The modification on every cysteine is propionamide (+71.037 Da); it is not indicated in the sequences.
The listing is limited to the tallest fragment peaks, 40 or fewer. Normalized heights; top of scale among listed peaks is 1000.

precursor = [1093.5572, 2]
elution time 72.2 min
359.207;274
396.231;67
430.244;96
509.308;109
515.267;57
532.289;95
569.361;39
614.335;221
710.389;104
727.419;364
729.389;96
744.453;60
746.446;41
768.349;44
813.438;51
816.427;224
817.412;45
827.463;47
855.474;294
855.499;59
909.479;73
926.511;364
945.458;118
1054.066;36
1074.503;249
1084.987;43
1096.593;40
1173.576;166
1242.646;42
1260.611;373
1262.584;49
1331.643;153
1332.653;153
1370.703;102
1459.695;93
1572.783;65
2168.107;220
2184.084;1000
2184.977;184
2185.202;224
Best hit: VNLCLLQASVEESPTTAPSR
Chance of being right: 0.99
Chemical formula: C92H156N26O33S | Monoisotopic mass: 2185.1049 Da | Precursor mass error: -2.3 ppm | Matched intensity: 59% | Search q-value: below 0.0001 | Protein: Bridge-like lipid transfer protein family member 1 (BLTP1, Q2LD37) | Protein's organism: Homo sapiens | Neutral mass: 2185.100 Da | Order taken from the database: V1-L5, P14-T16, P18-R20
Labelled peaks:
359.207 y3
430.244 y4
729.389 y7
816.427 y8
945.458 y9
1074.503 y10
1173.576 y11
1260.611 y12
1331.643 y13
1459.695 y14
1572.783 y15
614.335 b5
727.419 b6
855.474 b7
926.511 b8
1370.703 b12
710.389 b6-NH3
909.479 b8-NH3
515.267 int(NLCL)
1332.653 y13+i

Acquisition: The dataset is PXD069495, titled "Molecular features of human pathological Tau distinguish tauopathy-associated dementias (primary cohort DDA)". Species of origin: Homo sapiens. The sample: material: cerebral cortex; clinical group: Alzheimer disease; extract: sarkosyl-insoluble fraction. Protease: trypsin. Acquisition instrument: timsTOF Pro.